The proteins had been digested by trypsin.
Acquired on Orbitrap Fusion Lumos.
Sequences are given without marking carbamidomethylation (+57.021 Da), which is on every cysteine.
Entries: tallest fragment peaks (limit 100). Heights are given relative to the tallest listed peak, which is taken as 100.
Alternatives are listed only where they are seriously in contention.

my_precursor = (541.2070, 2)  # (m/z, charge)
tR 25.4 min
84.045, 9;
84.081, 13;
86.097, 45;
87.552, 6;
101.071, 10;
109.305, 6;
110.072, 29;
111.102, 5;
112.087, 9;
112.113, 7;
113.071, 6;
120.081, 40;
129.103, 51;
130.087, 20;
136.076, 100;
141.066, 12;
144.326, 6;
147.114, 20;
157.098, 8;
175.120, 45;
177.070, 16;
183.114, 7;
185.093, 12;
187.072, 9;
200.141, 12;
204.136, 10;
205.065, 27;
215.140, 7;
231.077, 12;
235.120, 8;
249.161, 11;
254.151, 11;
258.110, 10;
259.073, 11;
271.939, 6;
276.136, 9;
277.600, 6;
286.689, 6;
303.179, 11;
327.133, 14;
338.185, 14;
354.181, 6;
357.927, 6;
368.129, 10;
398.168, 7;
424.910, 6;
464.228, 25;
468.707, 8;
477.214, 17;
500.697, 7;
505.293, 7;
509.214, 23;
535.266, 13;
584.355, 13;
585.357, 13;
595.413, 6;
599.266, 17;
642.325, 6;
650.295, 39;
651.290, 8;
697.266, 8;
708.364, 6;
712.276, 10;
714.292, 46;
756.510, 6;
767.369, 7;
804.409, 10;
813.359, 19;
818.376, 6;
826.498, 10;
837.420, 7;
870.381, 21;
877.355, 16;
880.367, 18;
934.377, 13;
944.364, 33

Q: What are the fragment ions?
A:
175.120,y1
338.185,y2
599.266,y4
714.292,y5
877.355,y6
934.377,y7
205.065,b2
368.129,b3
535.266,y4-CH4SO
650.295,y5-CH4SO
697.266,y5-NH3
813.359,y6-CH4SO
870.381,y7-CH4SO
141.066,b2-CH4SO
177.070,a2
509.214,parent-CH4SO++
112.087,immonium R-NH3
136.076,immonium Y

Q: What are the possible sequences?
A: M(+15.99)GYDNM(+15.99)YR
Assignment confidence: firm, 99%

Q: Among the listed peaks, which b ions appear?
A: b2 and b3.

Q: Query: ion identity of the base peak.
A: m/z 136.076, ion immonium Y, the immonium ion of tyrosine.

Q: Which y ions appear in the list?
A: y1, y2, y4, y5, y6 and y7.

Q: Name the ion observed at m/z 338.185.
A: What appears at m/z 338.185 is y2, namely the last 2 residues (YR), charge 1+.